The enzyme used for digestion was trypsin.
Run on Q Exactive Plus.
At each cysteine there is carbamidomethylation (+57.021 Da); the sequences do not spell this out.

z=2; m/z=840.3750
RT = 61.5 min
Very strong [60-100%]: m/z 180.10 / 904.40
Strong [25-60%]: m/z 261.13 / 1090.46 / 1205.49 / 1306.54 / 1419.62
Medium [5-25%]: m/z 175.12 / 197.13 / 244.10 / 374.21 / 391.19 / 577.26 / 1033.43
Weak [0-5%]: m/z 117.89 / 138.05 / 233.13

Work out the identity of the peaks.
- y1, 175.12
- y3, 391.19
- y5, 577.26
- y8, 904.40
- y9, 1033.43
- y10, 1090.46
- y11, 1205.49
- y12, 1306.54
- y13, 1419.62
- b2, 261.13
- b3, 374.21
- b2-CH4SO, 197.13
- a2, 233.13

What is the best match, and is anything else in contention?
IM[Oxidation]LTDGEPTEGETDR (confidence 99%)

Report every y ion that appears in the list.
y1, y3, y5, y8, y9, y10, y11, y12 and y13.